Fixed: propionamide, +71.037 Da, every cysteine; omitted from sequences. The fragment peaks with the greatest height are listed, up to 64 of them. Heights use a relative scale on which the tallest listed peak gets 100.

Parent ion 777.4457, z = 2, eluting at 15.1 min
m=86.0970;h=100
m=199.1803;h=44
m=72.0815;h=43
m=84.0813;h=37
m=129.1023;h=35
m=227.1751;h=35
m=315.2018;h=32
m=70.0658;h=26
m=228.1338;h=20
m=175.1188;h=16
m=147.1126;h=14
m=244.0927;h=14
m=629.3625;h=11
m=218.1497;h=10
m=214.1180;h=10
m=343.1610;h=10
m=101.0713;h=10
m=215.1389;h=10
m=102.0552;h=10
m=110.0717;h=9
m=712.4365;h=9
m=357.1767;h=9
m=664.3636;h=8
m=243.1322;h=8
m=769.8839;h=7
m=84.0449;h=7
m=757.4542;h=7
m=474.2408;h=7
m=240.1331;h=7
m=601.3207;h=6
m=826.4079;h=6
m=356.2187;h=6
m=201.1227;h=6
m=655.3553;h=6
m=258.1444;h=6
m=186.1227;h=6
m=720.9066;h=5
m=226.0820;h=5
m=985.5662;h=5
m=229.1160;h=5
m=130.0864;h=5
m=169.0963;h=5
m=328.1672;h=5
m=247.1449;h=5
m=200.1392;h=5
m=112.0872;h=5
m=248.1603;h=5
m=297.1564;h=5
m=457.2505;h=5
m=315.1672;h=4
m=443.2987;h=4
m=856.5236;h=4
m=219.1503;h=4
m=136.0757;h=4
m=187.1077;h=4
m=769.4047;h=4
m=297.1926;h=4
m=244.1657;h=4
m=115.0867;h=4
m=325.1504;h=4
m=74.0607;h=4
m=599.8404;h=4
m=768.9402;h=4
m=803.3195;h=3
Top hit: ILENVEVKGEKPAK
ID confidence: 0.99
Calculated mass: 1552.8825 Da
Intensity explained: 80%
Bonds covered: 11 of 13
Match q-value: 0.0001
Observed mass: 1552.877 Da
Identified fragments:
m=86.0970;h=100 (immonium L/I)
m=199.1803;h=44 (a2)
m=72.0815;h=43 (immonium V)
m=84.0813;h=37 (immonium K-NH3)
m=129.1023;h=35 (y1-H2O)
m=227.1751;h=35 (b2)
m=315.2018;h=32 (y3)
m=70.0658;h=26 (immonium P)
m=228.1338;h=20 (unassigned)
m=175.1188;h=16 (unassigned)
m=147.1126;h=14 (y1)
m=244.0927;h=14 (internal EN)
m=629.3625;h=11 (y6)
m=218.1497;h=10 (y2)
m=214.1180;h=10 (internal NV)
m=343.1610;h=10 (internal ENV)
m=101.0713;h=10 (unassigned)
m=215.1389;h=10 (internal LE-CO)
m=102.0552;h=10 (immonium E)
m=110.0717;h=9 (unassigned)
m=712.4365;h=9 (unassigned)
m=357.1767;h=9 (internal LEN)
m=664.3636;h=8 (y12²⁺)
m=243.1322;h=8 (internal LE)
m=769.8839;h=7 (unassigned)
m=84.0449;h=7 (immonium E-H2O)
m=757.4542;h=7 (y7)
m=474.2408;h=7 (unassigned)
m=240.1331;h=7 (internal EK-H2O)
m=601.3207;h=6 (unassigned)
m=826.4079;h=6 (unassigned)
m=356.2187;h=6 (b3)
m=201.1227;h=6 (y2-NH3)
m=655.3553;h=6 (y12-H2O²⁺)
m=258.1444;h=6 (internal EK)
m=186.1227;h=6 (internal KG)
m=720.9066;h=5 (y13²⁺)
m=226.0820;h=5 (internal EN-H2O)
m=985.5662;h=5 (y9)
m=229.1160;h=5 (internal VE)
m=130.0864;h=5 (y1-NH3)
m=169.0963;h=5 (internal PA)
m=328.1672;h=5 (unassigned)
m=247.1449;h=5 (unassigned)
m=200.1392;h=5 (y2-H2O)
m=112.0872;h=5 (unassigned)
m=248.1603;h=5 (unassigned)
m=297.1564;h=5 (internal KGE-H2O)
m=457.2505;h=5 (unassigned)
m=315.1672;h=4 (internal KGE)
m=443.2987;h=4 (y4)
m=856.5236;h=4 (y8)
m=219.1503;h=4 (unassigned)
m=136.0757;h=4 (unassigned)
m=187.1077;h=4 (unassigned)
m=769.4047;h=4 (unassigned)
m=297.1926;h=4 (y3-H2O)
m=244.1657;h=4 (unassigned)
m=115.0867;h=4 (unassigned)
m=325.1504;h=4 (internal ENV-H2O)
m=74.0607;h=4 (unassigned)
m=599.8404;h=4 (y11²⁺)
m=768.9402;h=4 (p-NH3²⁺)
m=803.3195;h=3 (unassigned)

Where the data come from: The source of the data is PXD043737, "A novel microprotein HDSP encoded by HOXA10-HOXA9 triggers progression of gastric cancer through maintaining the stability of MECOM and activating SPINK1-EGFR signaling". Sampled organism(s): Homo sapiens. The digestion used trypsin. The fragmentation method was HCD, and the measurements were made on Q Exactive HF.